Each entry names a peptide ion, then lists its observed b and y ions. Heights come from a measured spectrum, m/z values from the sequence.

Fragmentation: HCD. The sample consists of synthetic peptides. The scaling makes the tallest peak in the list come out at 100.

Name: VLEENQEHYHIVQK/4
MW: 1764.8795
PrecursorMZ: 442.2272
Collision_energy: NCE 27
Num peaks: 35
147.11 21 y1
213.16 54 b2
244.17 3 y4++
275.17 23 y2
308.84 1 y7+++
312.70 6 y5++
342.20 3 b3
351.85 1 y8+++
374.24 30 y3
394.23 13 y6++
394.54 1 y9+++
432.55 13 y10+++
462.76 37 y7++
464.89 2 b11+++
471.24 1 b4
475.57 6 y11+++
487.32 21 y4
490.23 1 b8++
497.91 1 b12+++
518.58 17 y12+++
527.28 31 y8++
556.28 53 y13+++
585.29 1 b5
591.31 17 y9++
624.38 15 y5
648.33 70 y10++
696.83 5 b11++
712.85 100 y11++
713.35 75 b6
777.37 60 y12++
787.45 10 y6
924.51 5 y7
1053.55 2 y8
1142.51 1 b9
1279.57 3 b10

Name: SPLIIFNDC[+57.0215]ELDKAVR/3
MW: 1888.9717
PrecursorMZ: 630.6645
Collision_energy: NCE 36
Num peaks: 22
175.12 29 y1
185.09 69 b2
237.16 2 y4++
274.19 14 y2
298.18 100 b3
345.22 29 y3
411.26 29 b4
473.32 68 y4
495.76 29 y8++
524.34 3 b5
553.27 18 y9++
588.35 38 y5
610.29 39 y10++
683.82 70 y11++
701.43 37 y6
740.37 29 y12++
796.91 9 y13++
830.47 37 y7
990.50 46 y8
1105.53 50 y9
1219.57 51 y10
1366.64 34 y11

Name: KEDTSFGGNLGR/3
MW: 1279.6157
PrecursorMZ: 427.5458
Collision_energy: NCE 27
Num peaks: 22
173.12 1 y3++
175.12 4 y1
230.14 3 y4++
232.14 28 y2
258.14 2 b2
258.65 1 y5++
281.13 1 b5++
287.16 1 y6++
345.22 21 y3
360.69 5 y7++
373.17 4 b3
383.17 1 b7++
459.27 16 y4
474.22 5 b4
516.29 31 y5
561.25 48 b5
573.31 100 y6
708.32 7 b6
720.38 10 y7
765.34 2 b7
822.36 5 b8
936.41 5 b9

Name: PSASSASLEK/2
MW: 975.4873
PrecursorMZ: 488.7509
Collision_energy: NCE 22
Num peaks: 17
147.11 14 y1
185.09 60 b2
256.13 20 b3
276.16 7 y2
343.16 12 b4
389.24 3 y3
430.19 3 b5
440.22 2 y9++
476.27 8 y4
501.23 3 b6
547.31 10 y5
634.34 20 y6
701.35 3 b8
721.37 46 y7
792.41 98 y8
830.39 11 b9
879.44 100 y9

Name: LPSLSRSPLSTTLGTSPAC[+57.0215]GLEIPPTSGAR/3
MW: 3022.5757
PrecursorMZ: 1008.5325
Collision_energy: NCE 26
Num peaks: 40
175.12 5 y1
211.14 3 b2
294.66 2 y6++
298.18 2 b3
303.18 2 y3
343.19 21 y7++
390.21 2 y4
588.31 5 y6
620.85 6 b12++
654.39 3 b6
685.36 100 y7
705.90 4 b14++
713.36 13 y14++
756.43 5 b15++
798.45 15 y8
799.94 2 b16++
883.99 5 b18++
892.45 2 y18++
927.49 18 y9
951.56 5 b9
964.00 3 b19++
992.51 4 b20++
993.50 3 y20++
1038.59 4 b10
1040.57 7 y10
1049.05 4 b21++
1097.59 16 y11
1113.58 12 b22++
1139.64 4 b11
1170.12 9 b23++
1240.69 4 b12
1257.63 9 y12
1328.66 4 y13
1353.77 9 b13
1410.80 4 b14
1425.72 22 y14
1511.84 5 b15
1512.75 8 y15
1598.87 9 b16
1670.82 3 y17

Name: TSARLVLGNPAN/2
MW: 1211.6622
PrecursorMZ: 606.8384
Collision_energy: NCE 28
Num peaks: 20
133.06 13 y1
189.09 2 b2
204.10 2 y2
301.15 52 y3
371.23 1 b7++
399.75 1 b8++
415.19 2 y4
416.23 2 b4
456.77 25 b9++
472.22 3 y5
505.29 21 b10++
529.31 2 b5
540.81 9 b11++
585.30 5 y6
628.38 16 b6
741.46 23 b7
798.48 8 b8
912.53 100 b9
1024.59 1 y10
1080.62 6 b11

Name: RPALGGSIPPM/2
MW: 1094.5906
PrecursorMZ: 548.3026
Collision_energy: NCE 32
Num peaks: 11
150.06 4 y1
247.11 33 y2
320.18 1 b7++
325.20 1 b3
344.16 100 y3
376.72 1 b8++
425.25 2 b9++
438.28 2 b4
639.36 17 b7
752.44 85 b8
849.49 2 b9

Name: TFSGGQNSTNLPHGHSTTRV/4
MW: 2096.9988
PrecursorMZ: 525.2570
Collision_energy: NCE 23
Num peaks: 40
249.12 52 b2
331.17 2 y9+++
336.16 7 b3
350.69 1 y6++
368.87 1 y10+++
375.24 1 y3
379.20 2 y7++
393.18 1 b4
406.88 2 y11+++
440.57 4 y12+++
447.73 4 y8++
450.20 2 b5
469.58 5 y13+++
476.28 1 y4
496.26 52 y9++
507.59 3 y14+++
550.28 5 y15+++
552.80 14 y10++
563.31 2 y5
569.28 7 y16+++
578.26 5 b6
588.29 11 y17+++
609.82 62 y11++
617.30 100 y18+++
660.34 69 y12++
660.98 2 b19+++
666.32 6 y19+++
692.30 6 b7
700.37 1 y6
703.86 34 y13++
757.40 3 y7
760.88 32 y14++
779.33 2 b8
824.91 1 y15++
853.42 2 y16++
880.38 1 b9
881.93 1 y17++
894.45 1 y8
991.51 3 y9
994.42 2 b10

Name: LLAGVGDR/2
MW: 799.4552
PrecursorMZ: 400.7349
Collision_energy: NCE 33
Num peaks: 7
175.12 35 y1
227.18 20 b2
347.17 8 y3
446.24 5 y4
503.26 26 y5
574.29 100 y6
687.38 17 y7

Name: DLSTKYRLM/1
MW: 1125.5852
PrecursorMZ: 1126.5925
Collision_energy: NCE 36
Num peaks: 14
229.12 13 b2
263.14 1 y2
316.15 6 b3
417.20 4 b4
419.24 9 y3
545.29 6 b5
582.31 11 y4
708.36 19 b6
710.40 8 y5
811.45 6 y6
864.46 36 b7
898.48 6 y7
977.54 11 b8
1011.57 100 y8

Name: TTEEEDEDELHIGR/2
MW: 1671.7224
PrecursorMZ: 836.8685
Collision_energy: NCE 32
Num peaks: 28
175.12 8 y1
203.10 45 b2
232.14 100 y2
332.15 12 b3
345.22 66 y3
461.19 16 b4
482.28 82 y4
484.74 4 y8++
542.26 7 y9++
590.23 5 b5
595.37 43 y5
606.78 7 y10++
671.30 14 y11++
705.26 6 b6
724.41 49 y6
735.82 22 y12++
786.34 13 y13++
834.30 5 b7
839.44 49 y7
949.33 7 b8
968.48 51 y8
1078.37 3 b9
1083.51 82 y9
1212.55 79 y10
1328.51 16 b11
1341.59 64 y11
1441.60 5 b12
1470.63 41 y12

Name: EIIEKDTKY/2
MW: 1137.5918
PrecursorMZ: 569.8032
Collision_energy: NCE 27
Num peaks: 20
182.08 28 y1
243.13 71 b2
310.18 10 y2
327.68 1 y5++
356.22 9 b3
392.20 3 y6++
411.22 59 y3
448.74 53 y7++
479.27 19 b8++
485.26 6 b4
505.28 21 y8++
526.25 13 y4
613.36 3 b5
654.35 28 y5
728.38 51 b6
783.39 57 y6
829.43 9 b7
896.47 100 y7
957.53 13 b8
1009.56 2 y8

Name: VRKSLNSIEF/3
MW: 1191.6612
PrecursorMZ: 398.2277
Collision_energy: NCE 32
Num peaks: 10
166.09 100 y1
256.18 4 b2
349.72 4 b6++
393.24 14 b7++
449.78 5 b8++
471.30 3 b4
584.39 5 b5
698.43 15 b6
785.46 15 b7
898.55 3 b8